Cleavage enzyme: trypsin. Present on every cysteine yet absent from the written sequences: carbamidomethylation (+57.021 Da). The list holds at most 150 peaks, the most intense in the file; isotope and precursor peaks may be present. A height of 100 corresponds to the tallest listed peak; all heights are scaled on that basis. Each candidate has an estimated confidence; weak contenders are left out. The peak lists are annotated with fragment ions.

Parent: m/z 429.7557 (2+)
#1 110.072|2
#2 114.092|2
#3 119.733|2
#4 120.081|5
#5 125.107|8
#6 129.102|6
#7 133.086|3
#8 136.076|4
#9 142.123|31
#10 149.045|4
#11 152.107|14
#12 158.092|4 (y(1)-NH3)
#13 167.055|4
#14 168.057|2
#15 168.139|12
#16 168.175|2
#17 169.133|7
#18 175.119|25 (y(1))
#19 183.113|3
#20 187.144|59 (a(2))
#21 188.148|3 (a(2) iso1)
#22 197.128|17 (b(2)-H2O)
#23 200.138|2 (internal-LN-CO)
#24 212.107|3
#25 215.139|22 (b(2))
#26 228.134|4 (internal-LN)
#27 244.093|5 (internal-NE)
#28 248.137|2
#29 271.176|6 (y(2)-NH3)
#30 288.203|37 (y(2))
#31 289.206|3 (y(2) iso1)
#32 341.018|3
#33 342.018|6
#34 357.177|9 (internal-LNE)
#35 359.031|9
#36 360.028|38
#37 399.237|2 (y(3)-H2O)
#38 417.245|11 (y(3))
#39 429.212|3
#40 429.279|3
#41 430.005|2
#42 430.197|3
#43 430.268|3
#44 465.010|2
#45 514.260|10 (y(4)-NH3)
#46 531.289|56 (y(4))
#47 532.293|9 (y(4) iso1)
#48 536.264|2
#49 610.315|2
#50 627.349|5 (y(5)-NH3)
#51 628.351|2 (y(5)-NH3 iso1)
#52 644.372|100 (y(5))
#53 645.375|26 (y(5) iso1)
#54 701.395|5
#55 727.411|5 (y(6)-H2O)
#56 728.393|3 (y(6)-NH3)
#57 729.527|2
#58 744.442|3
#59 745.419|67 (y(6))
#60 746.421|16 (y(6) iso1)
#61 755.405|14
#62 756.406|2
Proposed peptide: LTLNELR 99%
Cleavages seen: 6 of 6